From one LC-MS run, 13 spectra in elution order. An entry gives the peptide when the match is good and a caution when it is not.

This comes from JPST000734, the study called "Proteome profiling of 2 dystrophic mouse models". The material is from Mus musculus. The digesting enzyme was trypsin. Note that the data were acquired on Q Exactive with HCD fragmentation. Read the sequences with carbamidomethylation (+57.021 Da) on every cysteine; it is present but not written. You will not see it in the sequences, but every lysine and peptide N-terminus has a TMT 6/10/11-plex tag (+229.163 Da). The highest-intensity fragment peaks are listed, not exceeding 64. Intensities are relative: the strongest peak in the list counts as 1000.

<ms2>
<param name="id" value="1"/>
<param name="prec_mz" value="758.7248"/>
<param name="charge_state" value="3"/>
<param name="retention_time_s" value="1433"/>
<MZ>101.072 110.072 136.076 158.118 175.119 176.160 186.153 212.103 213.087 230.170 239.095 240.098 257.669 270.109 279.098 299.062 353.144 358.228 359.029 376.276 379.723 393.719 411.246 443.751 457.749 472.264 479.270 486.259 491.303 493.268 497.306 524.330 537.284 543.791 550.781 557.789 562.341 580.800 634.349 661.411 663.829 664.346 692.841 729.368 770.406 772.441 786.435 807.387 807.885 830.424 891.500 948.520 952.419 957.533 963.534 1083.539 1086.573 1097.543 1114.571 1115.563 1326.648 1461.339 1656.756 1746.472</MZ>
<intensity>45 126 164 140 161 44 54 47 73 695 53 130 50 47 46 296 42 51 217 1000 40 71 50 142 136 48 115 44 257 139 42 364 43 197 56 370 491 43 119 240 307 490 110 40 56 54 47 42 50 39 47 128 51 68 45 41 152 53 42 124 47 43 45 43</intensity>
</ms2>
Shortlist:
* QRE[Methyl]EQAEPDGTEVADK | 45%
* QREE[Methyl]QAEPDGTEVADK | 45%
Too few site-determining ions to place the modification firmly.
Peak labels, taking the likeliest candidate:
101.072  imm. Q
213.087  internal-PD
230.170  cleaved tag
257.669  b2 2+
270.109  internal-PDG
358.228  b1
376.276  y1
393.719  b4 2+
457.749  b5 2+
491.303  y2
493.268  b6 2+
497.306  b2-NH3
557.789  b7 2+
562.341  y3
580.800  y9 2+
661.411  y4
663.829  b9 2+
772.441  y5-H2O
786.435  b4
807.387  b12 2+
807.885  b12 2+ M+1
891.500  y6
948.520  y7
1086.573  a7
1097.543  b7-NH3
1114.571  b7
1326.648  b9

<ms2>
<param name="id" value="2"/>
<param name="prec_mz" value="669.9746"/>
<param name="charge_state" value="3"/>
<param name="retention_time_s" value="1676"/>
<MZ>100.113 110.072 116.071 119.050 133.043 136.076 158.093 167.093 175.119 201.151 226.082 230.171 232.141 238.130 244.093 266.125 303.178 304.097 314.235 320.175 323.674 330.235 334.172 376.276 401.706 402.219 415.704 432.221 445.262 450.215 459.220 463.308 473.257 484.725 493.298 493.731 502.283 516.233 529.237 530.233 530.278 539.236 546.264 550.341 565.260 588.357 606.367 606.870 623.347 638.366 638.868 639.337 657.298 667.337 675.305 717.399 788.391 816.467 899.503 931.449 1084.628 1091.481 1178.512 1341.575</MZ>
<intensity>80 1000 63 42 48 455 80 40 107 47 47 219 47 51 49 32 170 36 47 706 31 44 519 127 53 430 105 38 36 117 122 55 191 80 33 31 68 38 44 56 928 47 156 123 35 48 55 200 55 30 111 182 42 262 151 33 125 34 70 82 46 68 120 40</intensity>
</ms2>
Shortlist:
* GDAGHYSCE[Methyl]IENEAGR | 90%
PTMs: methylation on E9
Precursor error: +3.2 ppm
Share of listed intensity explained: 70%
Backbone bonds with an ion: 14 of 15
Stretches of unproven order: G1-D2
Peak labels:
110.072  imm. H
133.043  imm. C(cam)
136.076  imm. Y
158.093  y1-NH3
175.119  y1
226.082  internal-EN-H2O
230.171  cleaved tag
232.141  y2
244.093  internal-EN
266.125  internal-AGH
303.178  y3
304.097  internal-CE[Methyl]
334.172  b5 2+
402.219  b2
415.704  b6 2+
432.221  y4
445.262  a3
450.215  b7-H2O 2+
459.220  b7 2+
473.257  b3
502.283  a4
529.237  y5-NH3
530.233  b8-H2O 2+
530.278  b4
539.236  b8 2+
546.264  y5
657.298  y6-H2O
667.337  b5
675.305  y6
788.391  y7
931.449  y8
1091.481  y9
1178.512  y10
1341.575  y11

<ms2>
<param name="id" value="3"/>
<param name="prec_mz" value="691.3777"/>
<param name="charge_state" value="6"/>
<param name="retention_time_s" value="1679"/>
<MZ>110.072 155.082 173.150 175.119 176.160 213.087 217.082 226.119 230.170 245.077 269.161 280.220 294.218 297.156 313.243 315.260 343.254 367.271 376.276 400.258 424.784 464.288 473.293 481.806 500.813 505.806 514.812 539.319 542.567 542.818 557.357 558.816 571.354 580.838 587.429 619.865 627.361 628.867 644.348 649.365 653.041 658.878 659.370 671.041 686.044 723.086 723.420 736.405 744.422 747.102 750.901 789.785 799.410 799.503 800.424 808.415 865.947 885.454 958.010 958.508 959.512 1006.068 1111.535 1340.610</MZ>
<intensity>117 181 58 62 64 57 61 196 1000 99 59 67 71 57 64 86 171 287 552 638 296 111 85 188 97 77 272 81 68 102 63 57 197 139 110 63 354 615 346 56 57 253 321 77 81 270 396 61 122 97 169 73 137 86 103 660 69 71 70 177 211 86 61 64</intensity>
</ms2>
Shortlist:
* KPDQTLDEDDPGAAPLKGSGTHM[Oxidation]NDKDK picked at isotope +1 | 75%
* KPDQTLDEDDP[Oxidation]GAAPLKGSGTHMNDKDK picked at isotope +1 | 5%
Too few site-determining ions to place the modification firmly.
Peak labels, taking the likeliest candidate:
110.072  imm. H
155.082  internal-PG
213.087  internal-PD
217.082  internal-DE-CO
226.119  internal-PGA
230.170  cleaved tag
245.077  internal-DE
294.218  b1 2+
297.156  internal-PGAA
376.276  y1
400.258  b3 2+
424.784  y3 2+
464.288  b4 2+
473.293  y2-H2O
505.806  b5-H2O 2+
514.812  b5 2+
539.319  y5 2+
571.354  b6 2+
587.429  b1
619.865  b7-H2O 2+
628.867  b7 2+
744.422  y14 3+
750.901  b9 2+
799.410  b10-H2O 2+
799.503  b3
808.415  b10 2+
885.454  b12 2+

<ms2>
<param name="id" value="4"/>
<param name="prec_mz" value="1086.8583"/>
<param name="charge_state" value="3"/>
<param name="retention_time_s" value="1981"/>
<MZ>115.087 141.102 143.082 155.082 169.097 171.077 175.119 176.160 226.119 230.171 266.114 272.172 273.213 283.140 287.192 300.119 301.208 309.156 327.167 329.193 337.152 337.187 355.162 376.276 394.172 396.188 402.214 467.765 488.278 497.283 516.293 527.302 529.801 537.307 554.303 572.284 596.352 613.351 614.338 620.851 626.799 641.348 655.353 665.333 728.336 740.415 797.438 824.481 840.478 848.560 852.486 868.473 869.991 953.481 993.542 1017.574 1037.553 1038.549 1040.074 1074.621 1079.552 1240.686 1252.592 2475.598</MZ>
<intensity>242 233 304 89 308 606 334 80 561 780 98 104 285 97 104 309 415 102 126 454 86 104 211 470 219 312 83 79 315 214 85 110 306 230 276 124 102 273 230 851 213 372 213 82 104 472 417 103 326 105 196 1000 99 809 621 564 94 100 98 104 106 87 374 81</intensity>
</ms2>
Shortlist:
* GP[Oxidation]P[Oxidation]GAVGAP[Oxidation]GPQGFQGPAGEP[Oxidation]GEP[Oxidation]GQTGPAGPR | 35%
Peak labels:
175.119  y1
226.119  internal-GPA
230.171  cleaved tag
272.172  y2
283.140  internal-GPQ
287.192  b1
300.119  internal-GEP[Oxidation]
327.167  internal-TGPA
329.193  y3
355.162  internal-P[Oxidation]P[Oxidation]GA
396.188  internal-P[Oxidation]GPQ
497.283  y5
554.303  y6
613.351  a5
626.799  y13 2+
641.348  b5
655.353  y7
740.415  b6
797.438  b7
840.478  a8
868.473  b8
953.481  y10
1038.549  b10
1252.592  y13

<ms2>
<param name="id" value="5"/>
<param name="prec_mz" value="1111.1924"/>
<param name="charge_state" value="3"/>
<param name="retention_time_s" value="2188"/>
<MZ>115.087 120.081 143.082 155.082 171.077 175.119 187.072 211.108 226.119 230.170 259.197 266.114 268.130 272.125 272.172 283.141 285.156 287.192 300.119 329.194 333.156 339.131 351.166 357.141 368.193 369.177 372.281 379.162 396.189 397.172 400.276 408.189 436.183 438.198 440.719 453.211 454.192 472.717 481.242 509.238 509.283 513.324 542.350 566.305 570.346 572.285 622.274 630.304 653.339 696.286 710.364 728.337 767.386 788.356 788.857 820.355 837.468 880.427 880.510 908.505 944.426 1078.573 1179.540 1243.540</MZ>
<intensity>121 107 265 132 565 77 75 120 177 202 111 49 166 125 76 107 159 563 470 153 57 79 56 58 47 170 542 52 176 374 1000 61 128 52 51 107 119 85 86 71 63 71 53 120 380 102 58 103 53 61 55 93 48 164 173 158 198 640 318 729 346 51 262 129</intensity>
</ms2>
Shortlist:
* GLP[Oxidation]GPP[Oxidation]GAP[Oxidation]GPQGFQGPP[Oxidation]GEP[Oxidation]GEP[Oxidation]GGSGPM[Oxidation]GPR | 35%
Peak labels:
120.081  imm. F
143.082  internal-P[Oxidation]G-CO
155.082  internal-GP
171.077  internal-P[Oxidation]G
175.119  y1
187.072  internal-GE
211.108  internal-PP[Oxidation]
226.119  internal-PQ
230.170  cleaved tag
259.197  a1
268.130  internal-P[Oxidation]GP
272.172  y2
283.141  internal-GPQ
287.192  b1
300.119  internal-P[Oxidation]GE
329.194  y3
333.156  internal-QGF
357.141  internal-GEP[Oxidation]G
372.281  a2
396.189  internal-P[Oxidation]GPQ
397.172  internal-PP[Oxidation]GE
400.276  b2
438.198  internal-P[Oxidation]GPP[Oxidation]G
440.719  y10-CH4SO 2+
453.211  internal-P[Oxidation]GPQG
472.717  y10 2+
509.238  internal-P[Oxidation]GPP[Oxidation]GA
509.283  y5-CH4SO
513.324  b3
542.350  a4
566.305  y6-CH4SO
570.346  b4
622.274  y13 2+
630.304  y6
653.339  y7-CH4SO
767.386  y9-CH4SO
788.356  y17-CH4SO 2+
788.857  y17-CH4SO 2+ M+1
820.355  y17 2+
837.468  b7
880.427  y10-CH4SO
880.510  a8
908.505  b8
944.426  y10
1078.573  b10
1179.540  y13-CH4SO
1243.540  y13

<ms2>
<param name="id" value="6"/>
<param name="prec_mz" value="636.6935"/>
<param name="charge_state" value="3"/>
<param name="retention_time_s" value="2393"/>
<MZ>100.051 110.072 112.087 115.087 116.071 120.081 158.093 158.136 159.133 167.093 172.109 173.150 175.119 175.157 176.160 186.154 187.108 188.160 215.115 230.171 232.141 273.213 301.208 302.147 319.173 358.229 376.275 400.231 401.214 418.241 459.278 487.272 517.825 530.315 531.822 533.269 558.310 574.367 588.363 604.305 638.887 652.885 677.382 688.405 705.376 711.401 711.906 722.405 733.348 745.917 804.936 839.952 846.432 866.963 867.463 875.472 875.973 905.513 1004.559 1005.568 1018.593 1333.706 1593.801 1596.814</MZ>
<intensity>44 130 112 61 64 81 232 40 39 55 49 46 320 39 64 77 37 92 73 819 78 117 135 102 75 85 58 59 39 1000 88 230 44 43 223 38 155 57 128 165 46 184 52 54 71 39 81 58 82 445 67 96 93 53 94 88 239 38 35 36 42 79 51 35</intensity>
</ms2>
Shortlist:
* AGEAFKLEADVSGR | 99%
PTMs: only the fixed ones
Precursor error: +3.6 ppm
Share of listed intensity explained: 72%
Backbone bonds with an ion: 13 of 13
Stretches of unproven order: none
Peak labels:
112.087  imm. R-NH3
120.081  imm. F
158.093  y1-NH3
175.119  y1
187.108  internal-VS
215.115  y2-NH3
230.171  cleaved tag
232.141  y2
273.213  a1
301.208  b1
302.147  y3-NH3
319.173  y3
358.229  b2
400.231  y4-H2O
401.214  y4-NH3
418.241  y4
459.278  a3
487.272  b3
530.315  a4
531.822  b6 2+
533.269  y5
558.310  b4
588.363  b7 2+
604.305  y6
652.885  b8 2+
677.382  a5
688.405  b9 2+
705.376  b5
711.401  y11 2+
733.348  y7
745.917  b10 2+
846.432  y8

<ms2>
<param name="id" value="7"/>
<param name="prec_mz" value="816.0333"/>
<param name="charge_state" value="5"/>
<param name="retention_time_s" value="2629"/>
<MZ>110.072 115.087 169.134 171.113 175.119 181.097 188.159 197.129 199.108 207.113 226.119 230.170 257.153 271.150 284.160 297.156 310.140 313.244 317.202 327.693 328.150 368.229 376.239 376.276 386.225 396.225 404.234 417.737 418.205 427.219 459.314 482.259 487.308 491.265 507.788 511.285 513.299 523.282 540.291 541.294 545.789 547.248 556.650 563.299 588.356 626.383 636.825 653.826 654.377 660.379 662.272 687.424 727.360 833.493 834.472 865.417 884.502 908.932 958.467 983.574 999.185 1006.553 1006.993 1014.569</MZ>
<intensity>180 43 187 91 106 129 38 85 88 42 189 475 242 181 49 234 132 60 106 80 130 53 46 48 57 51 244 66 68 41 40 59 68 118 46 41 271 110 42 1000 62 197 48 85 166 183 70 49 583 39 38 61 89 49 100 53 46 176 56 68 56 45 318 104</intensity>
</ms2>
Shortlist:
* SSHLPTEVTEKPQAVPVSFEFSEAKDENER picked at isotope +1 | 98%
PTMs: only the fixed ones
Share of listed intensity explained: 86%
Backbone bonds with an ion: 18 of 29
Stretches of unproven order: P5-E7, T9-K11, P12-V15, F19-E20, S22-E23, A24-K25, N28-E29
Peak labels:
110.072  imm. H
169.134  internal-VP-CO
171.113  internal-AV
175.119  y1
181.097  internal-PT-H2O
197.129  internal-VP
199.108  internal-PT
226.119  internal-PQ
230.170  cleaved tag
271.150  b3 2+
284.160  internal-PVS
297.156  internal-PQA
310.140  internal-PTE-H2O
317.202  b1
327.693  b4 2+
328.150  internal-PTE
376.239  a2
386.225  b2-H2O
396.225  internal-PQAV
404.234  b2
417.737  b6-H2O 2+
418.205  y3
427.219  internal-PTEV
459.314  internal-EK-CO
482.259  b7-H2O 2+
487.308  internal-EK
491.265  b7 2+
513.299  a3
523.282  b3-H2O
541.294  b3
545.789  y7 2+
547.248  y4
556.650  b11 3+
588.356  internal-TEK
626.383  a4
653.826  y9 2+
654.377  b4
662.272  y5
687.424  internal-VTEK
727.360  y10 2+
834.472  b11 2+
865.417  y12 2+
908.932  y13 2+
958.467  y14 2+
999.185  y22 3+
1006.993  y15 2+

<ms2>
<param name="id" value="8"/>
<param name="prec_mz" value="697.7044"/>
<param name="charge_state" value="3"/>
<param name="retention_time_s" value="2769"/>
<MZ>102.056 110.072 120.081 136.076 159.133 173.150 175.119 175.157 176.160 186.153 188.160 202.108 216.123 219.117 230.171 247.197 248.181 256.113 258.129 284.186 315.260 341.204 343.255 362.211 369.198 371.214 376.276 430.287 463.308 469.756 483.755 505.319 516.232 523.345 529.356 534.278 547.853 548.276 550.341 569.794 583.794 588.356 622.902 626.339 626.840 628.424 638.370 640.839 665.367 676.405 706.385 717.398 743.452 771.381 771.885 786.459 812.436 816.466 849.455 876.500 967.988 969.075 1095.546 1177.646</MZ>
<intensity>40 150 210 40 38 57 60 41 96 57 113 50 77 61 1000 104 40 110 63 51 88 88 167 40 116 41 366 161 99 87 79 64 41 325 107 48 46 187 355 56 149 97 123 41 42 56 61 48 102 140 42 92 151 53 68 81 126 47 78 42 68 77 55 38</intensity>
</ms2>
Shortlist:
* W[Trp->Kynurenin]FRNEEAIFDSSK | 85%
PTMs: oxidation to kynurenine on W1
Precursor error: +3.6 ppm
Share of listed intensity explained: 43%
Backbone bonds with an ion: 9 of 12
Stretches of unproven order: W1-R3, N4-E5
Peak labels:
102.056  imm. E
120.081  imm. F
230.171  cleaved tag
362.211  b3 2+
376.276  y1
463.308  y2
483.755  b5 2+
548.276  b6 2+
550.341  y3
583.794  b7 2+
665.367  y4
706.385  b3-NH3
771.381  b10 2+
771.885  b10 2+ M+1
812.436  y5
1095.546  b6

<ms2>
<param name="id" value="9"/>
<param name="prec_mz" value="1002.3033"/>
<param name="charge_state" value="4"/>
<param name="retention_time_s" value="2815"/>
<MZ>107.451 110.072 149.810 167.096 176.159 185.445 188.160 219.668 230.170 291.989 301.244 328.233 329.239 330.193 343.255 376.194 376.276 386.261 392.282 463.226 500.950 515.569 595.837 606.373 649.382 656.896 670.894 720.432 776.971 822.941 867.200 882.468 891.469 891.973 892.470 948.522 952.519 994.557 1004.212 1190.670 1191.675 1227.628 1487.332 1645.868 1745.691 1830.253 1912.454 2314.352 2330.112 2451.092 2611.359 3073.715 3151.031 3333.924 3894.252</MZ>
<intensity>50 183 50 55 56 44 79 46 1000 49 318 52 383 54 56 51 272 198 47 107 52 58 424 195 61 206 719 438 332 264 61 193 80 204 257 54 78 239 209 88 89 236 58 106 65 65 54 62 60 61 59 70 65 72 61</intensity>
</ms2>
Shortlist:
* VPKPTTEEVLPSLTSADHPLEDGLKAESGGSR picked at isotope +1 | 90%
PTMs: only the fixed ones
Share of listed intensity explained: 63%
Backbone bonds with an ion: 11 of 31
Stretches of unproven order: P2-K3, P4-E7, P11-D17, P19-D22, G23-E27, G29-R32
Peak labels:
110.072  imm. H
230.170  cleaved tag
301.244  a1
329.239  b1
376.194  y4
392.282  b3 2+
463.226  y5
595.837  y10 2+
606.373  b7 2+
670.894  b8 2+
720.432  b9 2+
776.971  b10 2+
822.941  y14 2+
882.468  y15-H2O 2+
891.469  y15 2+
891.973  y15 2+ M+1
892.470  y15 2+ M+2
1190.670  y10
1191.675  y10 M+1

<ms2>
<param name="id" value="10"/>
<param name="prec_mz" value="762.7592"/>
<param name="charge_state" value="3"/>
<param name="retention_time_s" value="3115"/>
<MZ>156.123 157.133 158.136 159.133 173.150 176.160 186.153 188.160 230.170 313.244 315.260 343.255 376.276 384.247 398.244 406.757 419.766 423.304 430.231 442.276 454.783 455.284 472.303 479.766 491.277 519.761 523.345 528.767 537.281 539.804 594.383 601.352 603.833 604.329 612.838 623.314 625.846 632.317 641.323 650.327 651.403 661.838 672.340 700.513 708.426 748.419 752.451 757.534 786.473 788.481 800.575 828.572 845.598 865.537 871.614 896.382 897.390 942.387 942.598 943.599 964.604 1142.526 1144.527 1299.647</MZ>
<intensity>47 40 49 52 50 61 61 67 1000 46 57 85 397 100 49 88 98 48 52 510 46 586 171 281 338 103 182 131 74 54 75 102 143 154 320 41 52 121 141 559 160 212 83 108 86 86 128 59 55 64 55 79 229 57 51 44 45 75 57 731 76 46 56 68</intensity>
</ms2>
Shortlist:
* LKGADPEDVITGAFK, carrying a calcium ion in place of two protons (+37.947 Da) at an undetermined site | 90%
Peak labels:
230.170  cleaved tag
315.260  a1
343.255  b1
376.276  y1
472.303  b5 2+
523.345  y2
594.383  y3
601.352  internal-KGAD
604.329  b7 2+
651.403  y4
661.838  b8 2+
672.340  y10 2+
700.513  b2
752.451  y5
757.534  b3
800.575  a4
828.572  b4
865.537  y6
943.599  b5
964.604  y7

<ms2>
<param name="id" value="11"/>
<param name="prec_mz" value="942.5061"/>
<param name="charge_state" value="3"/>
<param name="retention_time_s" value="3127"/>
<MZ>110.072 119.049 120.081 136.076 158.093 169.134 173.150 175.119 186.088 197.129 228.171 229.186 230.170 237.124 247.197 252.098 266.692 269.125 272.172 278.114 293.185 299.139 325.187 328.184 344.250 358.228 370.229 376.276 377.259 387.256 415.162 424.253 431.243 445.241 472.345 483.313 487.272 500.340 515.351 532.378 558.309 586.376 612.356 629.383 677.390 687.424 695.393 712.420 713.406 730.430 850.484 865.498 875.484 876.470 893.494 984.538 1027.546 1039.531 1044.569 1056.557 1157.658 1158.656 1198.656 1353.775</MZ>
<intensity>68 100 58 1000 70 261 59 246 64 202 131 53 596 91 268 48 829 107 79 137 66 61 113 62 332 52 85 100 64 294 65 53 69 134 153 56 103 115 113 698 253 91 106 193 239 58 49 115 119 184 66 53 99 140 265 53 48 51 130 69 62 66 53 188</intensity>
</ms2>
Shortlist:
* RLETYYN[Deamidated]ATEPVISFYDKR picked at isotope +1 | 55%
* RLETYYNATEPVISFYDKR picked at isotope +2 | 5%
Deamidation and a 13C precursor both add about 1 Da.
Peak labels, taking the likeliest candidate:
120.081  imm. F
136.076  imm. Y
158.093  y1-NH3
169.134  internal-PV-CO
175.119  y1
197.129  internal-PV
230.170  cleaved tag
266.692  y2 2+
515.351  y2-NH3
532.378  y2
677.390  y9 2+
712.420  b4-NH3
875.484  b5-NH3
876.470  y13-H2O 2+
1027.546  y6-NH3
1039.531  y15-H2O 2+
1044.569  y6
1157.658  y7
1158.656  y7 M+1
1353.775  y9

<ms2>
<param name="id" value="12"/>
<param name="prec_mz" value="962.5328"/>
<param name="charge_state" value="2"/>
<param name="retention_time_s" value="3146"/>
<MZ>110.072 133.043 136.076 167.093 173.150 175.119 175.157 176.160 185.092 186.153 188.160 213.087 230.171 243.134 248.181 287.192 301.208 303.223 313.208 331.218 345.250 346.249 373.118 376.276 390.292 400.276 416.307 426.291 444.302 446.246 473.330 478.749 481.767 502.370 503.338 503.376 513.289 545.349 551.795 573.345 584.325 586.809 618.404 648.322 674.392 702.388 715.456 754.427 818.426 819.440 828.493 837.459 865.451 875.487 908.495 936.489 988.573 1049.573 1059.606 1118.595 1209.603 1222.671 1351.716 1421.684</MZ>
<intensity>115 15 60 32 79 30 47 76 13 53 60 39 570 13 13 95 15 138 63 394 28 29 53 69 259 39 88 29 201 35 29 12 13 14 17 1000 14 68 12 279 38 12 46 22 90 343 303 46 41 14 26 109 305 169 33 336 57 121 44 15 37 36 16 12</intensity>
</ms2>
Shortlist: not identified

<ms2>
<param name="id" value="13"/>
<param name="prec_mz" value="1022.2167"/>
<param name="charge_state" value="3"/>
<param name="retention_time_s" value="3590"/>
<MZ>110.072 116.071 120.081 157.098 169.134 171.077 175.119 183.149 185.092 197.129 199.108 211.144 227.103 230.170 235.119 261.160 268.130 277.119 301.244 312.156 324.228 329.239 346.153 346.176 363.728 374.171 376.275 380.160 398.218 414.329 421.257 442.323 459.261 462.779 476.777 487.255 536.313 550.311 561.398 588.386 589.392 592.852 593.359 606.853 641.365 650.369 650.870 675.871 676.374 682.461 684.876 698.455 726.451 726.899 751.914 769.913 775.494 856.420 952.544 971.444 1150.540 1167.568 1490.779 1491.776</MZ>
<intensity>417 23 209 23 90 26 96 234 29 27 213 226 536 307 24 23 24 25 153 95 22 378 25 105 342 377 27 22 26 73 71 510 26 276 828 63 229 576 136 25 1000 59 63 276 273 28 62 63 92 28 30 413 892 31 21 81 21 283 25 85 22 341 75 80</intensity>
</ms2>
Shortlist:
* VIFHPEFLSSTSPLLPVDYE[Methyl]EFVR | 45%
* VIFHPEFLSSTSPLLPVDYEE[Methyl]FVR | 45%
Too few site-determining ions to place the modification firmly.
Peak labels, taking the likeliest candidate:
110.072  imm. H
120.081  imm. F
157.098  internal-SP-CO
169.134  internal-PV-CO
175.119  y1
183.149  internal-PL-CO
185.092  internal-SP
197.129  internal-PV
199.108  internal-PE-CO
211.144  internal-PL
227.103  internal-PE
230.170  cleaved tag
235.119  internal-HP
261.160  internal-IF
277.119  internal-EF
301.244  a1
312.156  internal-PVD
324.228  internal-PLL
329.239  b1
363.728  b4 2+
374.171  internal-PEF
398.218  internal-IFH
414.329  a2
421.257  y3
442.323  b2
476.777  b6 2+
487.255  internal-PEFL
550.311  b7 2+
561.398  a3
589.392  b3
606.853  b8 2+
641.365  b9-H2O 2+
650.369  b9 2+
684.876  b10-H2O 2+
698.455  a4
726.451  b4
856.420  y6
952.544  b6
971.444  y7
1150.540  y9-NH3
1167.568  y9
1490.779  y12
1491.776  y12 M+1